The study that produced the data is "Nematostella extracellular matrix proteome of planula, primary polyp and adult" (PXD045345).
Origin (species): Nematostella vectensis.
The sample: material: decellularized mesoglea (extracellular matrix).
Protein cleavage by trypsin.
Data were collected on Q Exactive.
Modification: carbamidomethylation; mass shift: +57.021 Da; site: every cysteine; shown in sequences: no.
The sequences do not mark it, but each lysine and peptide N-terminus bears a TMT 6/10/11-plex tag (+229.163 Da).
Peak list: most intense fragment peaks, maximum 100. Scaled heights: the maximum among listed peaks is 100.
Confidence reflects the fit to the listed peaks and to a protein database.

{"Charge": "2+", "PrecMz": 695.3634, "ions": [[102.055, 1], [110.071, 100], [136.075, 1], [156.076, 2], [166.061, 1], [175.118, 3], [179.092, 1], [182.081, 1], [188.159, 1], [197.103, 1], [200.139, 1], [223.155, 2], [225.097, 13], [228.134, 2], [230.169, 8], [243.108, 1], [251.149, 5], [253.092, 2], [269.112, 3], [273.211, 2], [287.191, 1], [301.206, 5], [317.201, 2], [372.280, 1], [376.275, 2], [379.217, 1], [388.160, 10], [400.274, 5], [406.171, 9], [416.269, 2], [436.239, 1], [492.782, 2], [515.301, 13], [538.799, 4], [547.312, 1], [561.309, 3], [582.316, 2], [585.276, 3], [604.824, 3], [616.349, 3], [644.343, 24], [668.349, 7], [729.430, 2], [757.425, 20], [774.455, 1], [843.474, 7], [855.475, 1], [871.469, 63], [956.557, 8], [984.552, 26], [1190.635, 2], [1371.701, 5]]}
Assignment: AVDELNLHSY
Assignment confidence: 0.99
Other contenders: n/a
Explained intensity: 88%; Cleavages seen: 9 of 9; Precursor neutral mass: 1388.712 Da; Peptide ends: one end was not made by the enzyme; Residues the ladder does not order: none
Fragment annotation:
| m/z | ion |
|---|---|
| 182.081 | y1 |
| 269.112 | y2 |
| 406.171 | y3 |
| 301.206 | b1 |
| 400.274 | b2 |
| 515.301 | b3 |
| 644.343 | b4 |
| 757.425 | b5 |
| 871.469 | b6 |
| 984.552 | b7 |
| 561.309 | b8 2+ |
| 604.824 | b9 2+ |
| 388.160 | y3-H2O |
| 1190.635 | b9-H2O |
| 273.211 | a1 |
| 372.280 | a2 |
| 616.349 | a4 |
| 729.430 | a5 |
| 843.474 | a6 |
| 956.557 | a7 |
| 197.103 | int HS-CO |
| 200.139 | int LN-CO |
| 223.155 | int LH-CO |
| 225.097 | int HS |
| 228.134 | int LN |
| 251.149 | int LH |
| 102.055 | immonium E |
| 110.071 | immonium H |
| 136.075 | immonium Y |
| 230.169 | intact tag |